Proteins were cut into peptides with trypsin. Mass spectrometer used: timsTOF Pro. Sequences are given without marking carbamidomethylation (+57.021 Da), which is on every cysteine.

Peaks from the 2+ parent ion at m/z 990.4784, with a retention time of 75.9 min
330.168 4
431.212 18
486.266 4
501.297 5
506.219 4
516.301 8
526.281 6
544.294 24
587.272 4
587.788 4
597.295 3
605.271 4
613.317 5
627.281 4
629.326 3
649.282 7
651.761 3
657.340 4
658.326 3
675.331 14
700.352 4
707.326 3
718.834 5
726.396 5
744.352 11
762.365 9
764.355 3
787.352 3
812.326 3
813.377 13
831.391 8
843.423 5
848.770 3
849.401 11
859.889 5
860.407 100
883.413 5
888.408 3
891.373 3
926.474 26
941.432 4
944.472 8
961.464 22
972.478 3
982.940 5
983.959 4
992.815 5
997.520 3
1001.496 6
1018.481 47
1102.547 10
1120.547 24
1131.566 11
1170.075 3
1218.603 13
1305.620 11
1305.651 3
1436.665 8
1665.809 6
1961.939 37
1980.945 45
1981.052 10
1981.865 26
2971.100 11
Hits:
1. TITDIMSSLGTPGTVDDTR (prob. 75%)
2. TITDIMSSIGTPGTVDDTR (prob. 20%)
Precursor neutral mass: 1978.942 Da
Fragment annotation for the first candidate: [(431.212, "b4"), (506.219, "y4"), (516.301, "a5"), (526.281, "b5-H2O"), (544.294, "b5"), (587.272, "y5-H2O"), (675.331, "b6"), (718.834, "y14++"), (744.352, "b7-H2O"), (762.365, "b7"), (831.391, "b8-H2O"), (849.401, "b8"), (860.407, "y8"), (883.413, "y17++"), (944.472, "b9-H2O"), (961.464, "y9"), (1001.496, "b10-H2O"), (1018.481, "y10"), (1102.547, "b11-H2O"), (1120.547, "b11"), (1131.566, "y11"), (1218.603, "y12"), (1305.620, "y13"), (1436.665, "y14")]